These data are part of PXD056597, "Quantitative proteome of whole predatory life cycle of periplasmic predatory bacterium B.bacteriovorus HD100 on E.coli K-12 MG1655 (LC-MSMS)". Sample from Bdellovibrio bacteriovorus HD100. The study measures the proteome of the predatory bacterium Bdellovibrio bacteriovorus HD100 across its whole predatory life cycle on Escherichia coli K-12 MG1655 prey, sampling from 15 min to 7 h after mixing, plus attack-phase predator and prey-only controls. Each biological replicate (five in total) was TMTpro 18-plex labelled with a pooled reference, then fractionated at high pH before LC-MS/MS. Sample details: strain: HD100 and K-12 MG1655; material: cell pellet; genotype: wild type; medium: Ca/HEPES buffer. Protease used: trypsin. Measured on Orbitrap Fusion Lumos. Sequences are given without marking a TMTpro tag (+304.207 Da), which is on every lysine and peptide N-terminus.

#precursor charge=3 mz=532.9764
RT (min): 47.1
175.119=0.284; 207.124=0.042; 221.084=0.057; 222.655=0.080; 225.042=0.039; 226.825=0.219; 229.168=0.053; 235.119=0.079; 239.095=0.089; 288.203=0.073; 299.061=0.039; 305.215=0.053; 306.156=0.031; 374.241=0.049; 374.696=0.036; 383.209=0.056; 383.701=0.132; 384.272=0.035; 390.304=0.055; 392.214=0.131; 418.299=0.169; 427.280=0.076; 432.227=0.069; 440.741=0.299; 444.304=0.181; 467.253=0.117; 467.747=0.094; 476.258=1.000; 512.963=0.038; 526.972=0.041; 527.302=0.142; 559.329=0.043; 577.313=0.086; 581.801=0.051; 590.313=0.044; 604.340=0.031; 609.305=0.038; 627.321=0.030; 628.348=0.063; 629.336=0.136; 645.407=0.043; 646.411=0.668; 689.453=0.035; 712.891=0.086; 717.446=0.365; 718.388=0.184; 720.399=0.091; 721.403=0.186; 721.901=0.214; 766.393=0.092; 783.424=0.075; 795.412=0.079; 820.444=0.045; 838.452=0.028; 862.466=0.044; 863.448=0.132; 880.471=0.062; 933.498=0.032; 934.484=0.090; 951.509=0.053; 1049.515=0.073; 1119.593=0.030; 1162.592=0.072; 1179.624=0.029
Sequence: ILDAPHSDLRR
P(correct): 99%
Formula: C63[13C]7H118N20[15N]2O20
Monoisotopic mass: 1595.9068 Da
Precursor error: +0.3 ppm
Observed mass: 1595.907 Da
Order not fixed by the main ion series: L2-D3, H6-S7, L9-R10
Peak identities: y1 = 175.119, internal PH-CO = 207.124, y3++ = 222.655, internal PH = 235.119, whole tag = 305.215, internal APH = 306.156, y6-H2O++ = 383.209, y6-NH3++ = 383.701, a1 = 390.304, y6++ = 392.214, b1 = 418.299, y3-NH3 = 427.280, y7-NH3++ = 432.227, y7++ = 440.741, y3 = 444.304, y8-H2O++ = 467.253, y8-NH3++ = 467.747, y8++ = 476.258, precursor-H2O+++ = 526.972, precursor-NH3+++ = 527.302, y4 = 559.329, b8++ = 577.313, y10-NH3++ = 581.801, y10++ = 590.313, y5-H2O = 628.348, y5-NH3 = 629.336, b3 = 646.411, a4 = 689.453, b4 = 717.446, y6-NH3 = 766.393, y6 = 783.424, y7-H2O = 862.466, y7-NH3 = 863.448, y7 = 880.471, y8-H2O = 933.498, y8-NH3 = 934.484, y8 = 951.509, y9-NH3 = 1049.515, y10-NH3 = 1162.592, y10 = 1179.624